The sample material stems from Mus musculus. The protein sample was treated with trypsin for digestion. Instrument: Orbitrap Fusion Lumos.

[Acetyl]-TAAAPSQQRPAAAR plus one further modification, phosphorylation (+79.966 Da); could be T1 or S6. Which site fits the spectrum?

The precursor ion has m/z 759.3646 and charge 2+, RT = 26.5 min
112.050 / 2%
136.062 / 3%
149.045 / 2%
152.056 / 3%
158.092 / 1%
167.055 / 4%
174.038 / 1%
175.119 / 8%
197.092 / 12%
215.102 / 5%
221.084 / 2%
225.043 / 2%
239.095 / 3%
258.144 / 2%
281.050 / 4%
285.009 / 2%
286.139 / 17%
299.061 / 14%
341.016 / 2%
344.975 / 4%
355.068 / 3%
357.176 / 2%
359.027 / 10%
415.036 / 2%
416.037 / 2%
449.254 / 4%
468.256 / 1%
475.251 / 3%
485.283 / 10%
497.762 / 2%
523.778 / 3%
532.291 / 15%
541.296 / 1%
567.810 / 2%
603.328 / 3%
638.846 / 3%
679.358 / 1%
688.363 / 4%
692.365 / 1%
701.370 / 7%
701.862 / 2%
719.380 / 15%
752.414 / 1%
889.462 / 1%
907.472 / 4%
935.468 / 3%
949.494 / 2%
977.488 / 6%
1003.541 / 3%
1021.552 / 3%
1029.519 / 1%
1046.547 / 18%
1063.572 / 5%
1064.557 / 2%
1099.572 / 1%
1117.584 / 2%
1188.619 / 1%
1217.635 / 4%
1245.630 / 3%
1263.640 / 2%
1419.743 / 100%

S6 is the modified position, so the peptide reads [Acetyl]-TAAAPS[Phospho]QQRPAAAR. The observation of b2 at 215.102, b3 at 286.139 and b4 at 357.176 is consistent with S6 and inconsistent with T1.

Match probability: 99%
Marked peaks: y1 175.119, y5 485.283, y8^2 449.254, b2 215.102, b3 286.139, b4 357.176, y1-NH3 158.092, y5-NH3 468.256, y7-NH3 752.414, y10-H3PO4 1063.572, y10-H3PO4^2 532.291, y11-H3PO4^2 567.810, y12-H3PO4^2 603.328, y13-H3PO4^2 638.846, b2-H2O 197.092, b9-H3PO4 935.468, b13-H3PO4 1245.630, a3 258.144